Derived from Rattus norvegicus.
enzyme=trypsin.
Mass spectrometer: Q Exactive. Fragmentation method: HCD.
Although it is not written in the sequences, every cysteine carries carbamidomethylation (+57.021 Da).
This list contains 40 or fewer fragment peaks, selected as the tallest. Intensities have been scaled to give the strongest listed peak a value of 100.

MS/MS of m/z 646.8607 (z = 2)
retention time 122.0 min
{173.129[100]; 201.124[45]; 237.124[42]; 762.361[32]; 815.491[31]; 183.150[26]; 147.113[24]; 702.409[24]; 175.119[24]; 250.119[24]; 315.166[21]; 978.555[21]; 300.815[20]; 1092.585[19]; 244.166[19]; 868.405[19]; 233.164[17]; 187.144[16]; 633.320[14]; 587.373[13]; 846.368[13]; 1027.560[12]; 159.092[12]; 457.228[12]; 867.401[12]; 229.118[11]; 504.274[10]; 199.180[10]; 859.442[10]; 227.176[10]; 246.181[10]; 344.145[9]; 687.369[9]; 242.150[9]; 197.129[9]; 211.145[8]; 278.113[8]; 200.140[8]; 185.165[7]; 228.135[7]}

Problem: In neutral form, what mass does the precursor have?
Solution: The neutral mass is 1291.707 Da, from (m/z − 1.00728) × 2.

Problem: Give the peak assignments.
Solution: 147.113 -> y1, 173.129 -> a2, 200.140 -> internal LN-CO, 201.124 -> b2, 228.135 -> internal LN, 229.118 -> internal ID, 246.181 -> y2, 250.119 -> internal NY-CO, 278.113 -> internal NY, 315.166 -> b3, 344.145 -> internal DLD, 457.228 -> internal IDLD, 587.373 -> y5, 702.409 -> y6, 815.491 -> y7, 978.555 -> y8, 1092.585 -> y9

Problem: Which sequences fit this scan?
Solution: SLNYIDLDLVK
Confidence in the match: very high, 99%
Alternatives: none found

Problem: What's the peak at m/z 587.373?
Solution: m/z 587.373 represents y5, namely the last 5 residues (LDLVK), charge 1+.

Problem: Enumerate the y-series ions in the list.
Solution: y1, y2, y5, y6, y7, y8 and y9.

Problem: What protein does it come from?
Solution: Insulin receptor substrate 1 (Irs1, P35570), residues 1169 to 1179.